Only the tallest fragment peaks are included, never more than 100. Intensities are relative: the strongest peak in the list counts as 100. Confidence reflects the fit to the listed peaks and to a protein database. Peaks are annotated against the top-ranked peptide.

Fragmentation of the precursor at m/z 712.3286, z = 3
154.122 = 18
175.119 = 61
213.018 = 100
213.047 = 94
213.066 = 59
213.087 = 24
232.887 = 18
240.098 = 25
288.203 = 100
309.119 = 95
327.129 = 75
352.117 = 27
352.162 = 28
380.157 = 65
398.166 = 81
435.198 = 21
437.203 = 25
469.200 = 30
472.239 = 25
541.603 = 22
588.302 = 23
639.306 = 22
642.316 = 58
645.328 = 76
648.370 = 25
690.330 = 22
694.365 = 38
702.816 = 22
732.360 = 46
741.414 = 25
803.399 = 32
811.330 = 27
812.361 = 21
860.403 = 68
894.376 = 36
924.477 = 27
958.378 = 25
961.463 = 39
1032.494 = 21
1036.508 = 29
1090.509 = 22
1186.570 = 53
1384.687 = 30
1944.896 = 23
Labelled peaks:
m/z 175.119: y1
m/z 288.203: y2
m/z 588.302: y6
m/z 645.328: y7
m/z 732.360: y8
m/z 803.399: y9
m/z 961.463: y11
m/z 1186.570: y13
m/z 642.316: y14 2+
m/z 240.098: b2
m/z 327.129: b3
m/z 398.166: b4
m/z 469.200: b5
m/z 472.239: y11-H2O 2+
m/z 690.330: y16-H2O 2+
m/z 860.403: y20-H2O 2+
m/z 309.119: b3-H2O
m/z 380.157: b4-H2O
m/z 213.087: internal-PD
Call: [-17.0265]-QQSAAGPDGGPPQTGASGGGADLR (prob. 0.99)
PTMs: cyclisation to pyroglutamate on the N-terminus
Share of listed intensity explained: 55%
Bond coverage: 13 of 23
Source protein: NUC153 domain-containing protein (CHLRE_10g452500v5, A8I029)
Protein positions: 1004-1027
Protein's organism: Chlamydomonas reinhardtii
Neutral mass: 2133.964 Da

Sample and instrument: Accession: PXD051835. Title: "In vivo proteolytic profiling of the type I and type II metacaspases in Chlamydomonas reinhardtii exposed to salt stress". Sample species: Chlamydomonas reinhardtii. Recorded for this sample: material: cells; extract: N-terminal peptides enriched by strong cation exchange; mix: wild type (light label) and metacaspase mutant (heavy label). Enzymatic digestion was performed using trypsin. The measurements used Q Exactive HF as the mass spectrometer and HCD for fragmentation.